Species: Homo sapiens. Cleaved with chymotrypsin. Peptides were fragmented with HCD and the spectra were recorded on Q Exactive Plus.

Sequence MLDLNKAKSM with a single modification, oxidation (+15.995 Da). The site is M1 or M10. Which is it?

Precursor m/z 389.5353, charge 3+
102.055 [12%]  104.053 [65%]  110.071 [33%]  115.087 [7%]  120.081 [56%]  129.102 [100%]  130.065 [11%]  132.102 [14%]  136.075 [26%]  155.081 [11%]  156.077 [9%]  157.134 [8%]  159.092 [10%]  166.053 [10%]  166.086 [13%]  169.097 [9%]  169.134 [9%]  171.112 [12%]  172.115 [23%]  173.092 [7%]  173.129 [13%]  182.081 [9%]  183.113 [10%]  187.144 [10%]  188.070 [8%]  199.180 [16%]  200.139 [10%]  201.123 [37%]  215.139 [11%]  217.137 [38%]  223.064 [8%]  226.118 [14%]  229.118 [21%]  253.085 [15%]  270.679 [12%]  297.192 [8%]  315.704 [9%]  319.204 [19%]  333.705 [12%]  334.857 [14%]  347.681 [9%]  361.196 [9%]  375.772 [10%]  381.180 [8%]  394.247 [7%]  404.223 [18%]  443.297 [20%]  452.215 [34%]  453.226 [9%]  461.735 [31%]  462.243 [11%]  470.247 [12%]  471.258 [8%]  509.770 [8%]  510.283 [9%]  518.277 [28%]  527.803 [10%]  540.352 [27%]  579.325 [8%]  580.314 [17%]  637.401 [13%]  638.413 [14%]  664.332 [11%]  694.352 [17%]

Localization to M10 is in line with y4 at 452.215, y8²⁺ at 461.735 and y9²⁺ at 518.277; localization to M1 is not. MLDLNKAKSM(ox), with M10 as the site.

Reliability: 99%
Ions assigned: y1 at 166.053, y2 at 253.085, y3 at 381.180, y4 at 452.215, y5 at 580.314, y6 at 694.352, y6²⁺ at 347.681, y7²⁺ at 404.223, y8²⁺ at 461.735, y9²⁺ at 518.277, y1-CH4SO at 102.055, y8-NH3²⁺ at 453.226, y9-NH3²⁺ at 509.770, a2 at 217.137, int(DLNK) at 471.258, immonium M at 104.053